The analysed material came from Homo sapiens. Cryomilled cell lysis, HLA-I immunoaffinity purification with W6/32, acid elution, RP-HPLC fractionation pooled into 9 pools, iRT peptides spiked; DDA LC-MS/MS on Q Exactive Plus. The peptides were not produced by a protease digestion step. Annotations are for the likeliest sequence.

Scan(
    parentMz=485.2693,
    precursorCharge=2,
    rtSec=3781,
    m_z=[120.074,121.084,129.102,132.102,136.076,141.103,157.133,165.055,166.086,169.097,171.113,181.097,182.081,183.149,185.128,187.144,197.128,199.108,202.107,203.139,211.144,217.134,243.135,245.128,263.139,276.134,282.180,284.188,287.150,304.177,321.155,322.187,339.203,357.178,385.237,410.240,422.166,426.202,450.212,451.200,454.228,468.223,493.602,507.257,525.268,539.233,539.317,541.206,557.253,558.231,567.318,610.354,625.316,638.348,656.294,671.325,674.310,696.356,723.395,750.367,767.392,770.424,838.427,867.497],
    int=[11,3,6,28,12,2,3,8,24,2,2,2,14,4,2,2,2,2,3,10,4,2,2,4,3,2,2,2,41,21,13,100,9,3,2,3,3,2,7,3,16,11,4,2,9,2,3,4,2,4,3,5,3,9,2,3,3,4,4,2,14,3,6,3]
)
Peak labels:
132.10 y1
141.10 a2
169.10 b2
185.13 y2-H2O
203.14 y2
282.18 b3
410.24 b4
507.26 b5-H2O
525.27 b5
610.35 a6
638.35 b6
671.33 y6-NH3
750.37 b7-NH3
767.39 b7
838.43 b8
Interpretation: APIQDLEAL
How sure: 90%
Alternative assignments: none found
Modified residues: none
Chemical formula: C43H72N10O15
Precursor error: +6.4 ppm
Matched intensity: 21%
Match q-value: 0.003
Protein: Ataxin-10 (ATXN10, Q9UBB4)
Order not shown by the fragments: A1-P2